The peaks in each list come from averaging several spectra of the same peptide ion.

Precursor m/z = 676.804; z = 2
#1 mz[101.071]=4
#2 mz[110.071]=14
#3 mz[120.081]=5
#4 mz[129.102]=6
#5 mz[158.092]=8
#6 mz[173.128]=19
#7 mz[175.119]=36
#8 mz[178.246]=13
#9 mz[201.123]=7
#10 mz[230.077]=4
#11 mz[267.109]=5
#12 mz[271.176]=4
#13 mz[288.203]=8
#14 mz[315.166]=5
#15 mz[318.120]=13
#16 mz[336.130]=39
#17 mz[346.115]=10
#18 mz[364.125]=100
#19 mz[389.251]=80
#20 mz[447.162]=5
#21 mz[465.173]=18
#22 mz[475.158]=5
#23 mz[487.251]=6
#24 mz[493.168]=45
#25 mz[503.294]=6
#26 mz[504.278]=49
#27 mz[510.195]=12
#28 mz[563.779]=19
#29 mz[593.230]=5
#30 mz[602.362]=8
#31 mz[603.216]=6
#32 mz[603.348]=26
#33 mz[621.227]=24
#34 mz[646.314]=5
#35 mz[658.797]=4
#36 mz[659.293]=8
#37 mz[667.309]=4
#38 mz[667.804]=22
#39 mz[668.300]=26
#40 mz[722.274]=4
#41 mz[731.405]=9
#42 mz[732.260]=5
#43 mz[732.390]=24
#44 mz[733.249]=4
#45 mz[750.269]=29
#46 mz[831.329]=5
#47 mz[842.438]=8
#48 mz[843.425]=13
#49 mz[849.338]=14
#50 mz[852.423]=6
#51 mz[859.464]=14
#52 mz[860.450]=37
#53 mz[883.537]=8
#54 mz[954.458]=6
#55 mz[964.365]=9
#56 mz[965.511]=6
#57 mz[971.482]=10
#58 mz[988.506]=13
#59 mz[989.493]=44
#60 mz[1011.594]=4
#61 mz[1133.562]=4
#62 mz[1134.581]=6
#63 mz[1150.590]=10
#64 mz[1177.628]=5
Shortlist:
1. TM(+15.99)DEEQVELSR (prob. 98%)
Modified residues: oxidation on M2; Cleavages seen: 6 of 10; Protein match: Calcineurin B homologous protein 3 (TESC, Q96BS2); Protein positions: 101-111; Taxon: Homo sapiens; Stretches of unproven order: T1-D3, E8-S10
Interpreted peaks:
#1 mz[101.071]=4 <immonium Q>
#2 mz[110.071]=14 <?>
#3 mz[120.081]=5 <?>
#4 mz[129.102]=6 <?>
#5 mz[158.092]=8 <y_1-NH3>
#6 mz[173.128]=19 <internal-LS-CO>
#7 mz[175.119]=36 <y_1>
#8 mz[178.246]=13 <?>
#9 mz[201.123]=7 <internal-LS>
#10 mz[230.077]=4 <?>
#11 mz[267.109]=5 <?>
#12 mz[271.176]=4 <?>
#13 mz[288.203]=8 <?>
#14 mz[315.166]=5 <?>
#15 mz[318.120]=13 <?>
#16 mz[336.130]=39 <a_3>
#17 mz[346.115]=10 <b_3-H2O>
#18 mz[364.125]=100 <b_3>
#19 mz[389.251]=80 <?>
#20 mz[447.162]=5 <?>
#21 mz[465.173]=18 <a_4>
#22 mz[475.158]=5 <b_4-H2O>
#23 mz[487.251]=6 <y_4-NH3>
#24 mz[493.168]=45 <b_4>
#25 mz[503.294]=6 <?>
#26 mz[504.278]=49 <y_4>
#27 mz[510.195]=12 <?>
#28 mz[563.779]=19 <?>
#29 mz[593.230]=5 <?>
#30 mz[602.362]=8 <?>
#31 mz[603.216]=6 <?>
#32 mz[603.348]=26 <y_5>
#33 mz[621.227]=24 <?>
#34 mz[646.314]=5 <?>
#35 mz[658.797]=4 <?>
#36 mz[659.293]=8 <?>
#37 mz[667.309]=4 <?>
#38 mz[667.804]=22 <prec-H2O++>
#39 mz[668.300]=26 <prec-NH3++>
#40 mz[722.274]=4 <a_6>
#41 mz[731.405]=9 <y_6>
#42 mz[732.260]=5 <b_6-H2O>
#43 mz[732.390]=24 <?>
#44 mz[733.249]=4 <b_6-NH3>
#45 mz[750.269]=29 <b_6>
#46 mz[831.329]=5 <b_7-H2O>
#47 mz[842.438]=8 <y_7-H2O>
#48 mz[843.425]=13 <y_7-NH3>
#49 mz[849.338]=14 <b_7>
#50 mz[852.423]=6 <?>
#51 mz[859.464]=14 <?>
#52 mz[860.450]=37 <y_7>
#53 mz[883.537]=8 <?>
#54 mz[954.458]=6 <?>
#55 mz[964.365]=9 <?>
#56 mz[965.511]=6 <?>
#57 mz[971.482]=10 <y_8-H2O>
#58 mz[988.506]=13 <?>
#59 mz[989.493]=44 <y_8>
#60 mz[1011.594]=4 <?>
#61 mz[1133.562]=4 <?>
#62 mz[1134.581]=6 <?>
#63 mz[1150.590]=10 <?>
#64 mz[1177.628]=5 <?>

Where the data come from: This sample is of Homo sapiens origin. Fragmentation was carried out by HCD.